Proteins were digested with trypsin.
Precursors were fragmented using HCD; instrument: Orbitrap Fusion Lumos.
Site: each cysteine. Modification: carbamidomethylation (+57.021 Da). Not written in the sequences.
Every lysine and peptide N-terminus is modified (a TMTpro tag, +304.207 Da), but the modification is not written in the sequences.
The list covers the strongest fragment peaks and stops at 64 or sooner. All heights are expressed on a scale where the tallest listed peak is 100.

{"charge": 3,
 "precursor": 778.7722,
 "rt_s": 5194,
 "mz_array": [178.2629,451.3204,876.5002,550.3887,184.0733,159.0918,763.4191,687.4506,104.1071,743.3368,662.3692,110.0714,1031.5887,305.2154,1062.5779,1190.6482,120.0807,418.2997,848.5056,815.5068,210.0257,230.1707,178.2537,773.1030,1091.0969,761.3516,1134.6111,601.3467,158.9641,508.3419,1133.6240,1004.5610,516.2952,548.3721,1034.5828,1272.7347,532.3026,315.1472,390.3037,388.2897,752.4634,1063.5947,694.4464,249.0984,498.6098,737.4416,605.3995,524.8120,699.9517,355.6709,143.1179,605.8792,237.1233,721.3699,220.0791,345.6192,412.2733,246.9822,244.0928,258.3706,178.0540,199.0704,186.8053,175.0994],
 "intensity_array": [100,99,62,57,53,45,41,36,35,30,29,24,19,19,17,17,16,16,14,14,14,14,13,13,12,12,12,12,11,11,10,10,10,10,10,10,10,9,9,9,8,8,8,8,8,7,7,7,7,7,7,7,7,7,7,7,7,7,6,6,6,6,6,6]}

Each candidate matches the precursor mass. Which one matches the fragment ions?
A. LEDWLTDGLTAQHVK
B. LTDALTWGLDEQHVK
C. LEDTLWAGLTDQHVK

LEDTLWAGLTDQHVK, option C. Matched b and y ions: 8 for A, 5 for B and 15 for C.

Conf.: 0.99
Marked peaks:
| m/z | ion |
|---|---|
| 451.3204 | y1+ |
| 876.5002 | b5+ |
| 550.3887 | y2+ |
| 159.0918 | Imm-W |
| 763.4191 | b4+ |
| 687.4506 | y3+ |
| 662.3692 | b3+ |
| 110.0714 | Imm-H |
| 1031.5887 | y6+ |
| 305.2154 | intact tag |
| 1062.5779 | b6+ |
| 1190.6482 | b8+ |
| 418.2997 | b1+ |
| 848.5056 | a5+ |
| 815.5068 | y4+ |
| 773.1030 | precursor-NH3+++ |
| 601.3467 | y8++ |
| 1133.6240 | b7+ |
| 516.2952 | y6++ |
| 1034.5828 | a6+ |
| 1272.7347 | y9+ |
| 315.1472 | internal-WAG |
| 390.3037 | a1+ |
| 244.0928 | internal-DQ |